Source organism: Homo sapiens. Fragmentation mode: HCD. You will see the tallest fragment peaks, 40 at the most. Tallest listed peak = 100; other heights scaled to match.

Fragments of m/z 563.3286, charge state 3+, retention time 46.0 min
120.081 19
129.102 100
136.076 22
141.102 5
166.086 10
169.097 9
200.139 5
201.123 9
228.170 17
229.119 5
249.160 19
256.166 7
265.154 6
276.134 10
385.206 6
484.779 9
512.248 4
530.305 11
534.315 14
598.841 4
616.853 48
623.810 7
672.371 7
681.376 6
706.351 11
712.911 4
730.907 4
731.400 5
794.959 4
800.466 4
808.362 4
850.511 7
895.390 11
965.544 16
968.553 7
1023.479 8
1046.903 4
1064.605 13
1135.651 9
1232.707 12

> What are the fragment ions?
166.09 is y1, 265.15 is y2, 850.51 is y7, 965.54 is y8, 1064.61 is y9, 1135.65 is y10, 1232.71 is y11, 616.85 is y11^2, 681.38 is y12^2, 730.91 is y13^2, 794.96 is y14^2, 530.31 is y14^3, 228.17 is b2, 672.37 is y12-H2O^2, 120.08 is immonium F

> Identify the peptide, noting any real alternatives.
VKVEPAVDTSRIKVF
Probability correct: 99%
Not ruled out: nothing close